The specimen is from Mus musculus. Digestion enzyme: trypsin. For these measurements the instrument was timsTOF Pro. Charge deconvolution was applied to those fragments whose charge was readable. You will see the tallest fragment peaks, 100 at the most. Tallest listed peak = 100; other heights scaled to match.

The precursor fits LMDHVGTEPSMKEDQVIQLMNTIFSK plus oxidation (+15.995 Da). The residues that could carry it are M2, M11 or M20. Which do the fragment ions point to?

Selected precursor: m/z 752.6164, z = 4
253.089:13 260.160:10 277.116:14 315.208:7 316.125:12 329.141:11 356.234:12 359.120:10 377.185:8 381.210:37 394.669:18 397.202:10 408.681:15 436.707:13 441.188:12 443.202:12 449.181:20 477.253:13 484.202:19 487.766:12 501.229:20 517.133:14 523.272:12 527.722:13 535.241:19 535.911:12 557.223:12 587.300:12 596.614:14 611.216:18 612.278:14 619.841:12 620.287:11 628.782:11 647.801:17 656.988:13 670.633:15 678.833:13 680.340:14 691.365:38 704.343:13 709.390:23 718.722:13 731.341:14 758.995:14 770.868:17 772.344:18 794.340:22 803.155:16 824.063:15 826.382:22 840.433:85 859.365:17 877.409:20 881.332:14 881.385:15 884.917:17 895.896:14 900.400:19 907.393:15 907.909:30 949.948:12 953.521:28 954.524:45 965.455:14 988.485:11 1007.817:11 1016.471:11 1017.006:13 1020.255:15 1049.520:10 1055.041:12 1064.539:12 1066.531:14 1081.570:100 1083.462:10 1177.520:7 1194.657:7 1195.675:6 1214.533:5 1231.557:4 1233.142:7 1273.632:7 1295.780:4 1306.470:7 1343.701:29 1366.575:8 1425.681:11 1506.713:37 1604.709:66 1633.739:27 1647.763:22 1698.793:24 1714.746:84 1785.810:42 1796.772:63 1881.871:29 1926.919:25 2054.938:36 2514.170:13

b5 at 612.278, y18^2 at 1055.041 and b10 at 1083.462 can be matched with the modification on M2, but not with it on M11. The assignment to M2 agrees with y7 at 840.433, y9 at 1081.570 and b15 at 1714.746, while the assignment to M20 does not. It is on M2, making the peptide LM[Oxidation]DHVGTEPSMKEDQVIQLMNTIFSK.

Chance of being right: 0.99
Annotated peaks:
1081.57: y9
840.43: y7
1714.75: b15
1796.77: b16-NH3
691.37: y6-H2O
381.21: y3
2054.94: b18
953.52: y8
1926.92: b17
709.39: y6
501.23: KEDQ internal
881.39: b8-H2O
907.39: b16^2
965.46: y25^3
612.28: b5
477.25: y8^2
2514.17: b22
1055.04: y18^2
1064.54: y9-NH3
441.19: b8-H2O^2
1083.46: b10
1194.66: y10
1214.53: b11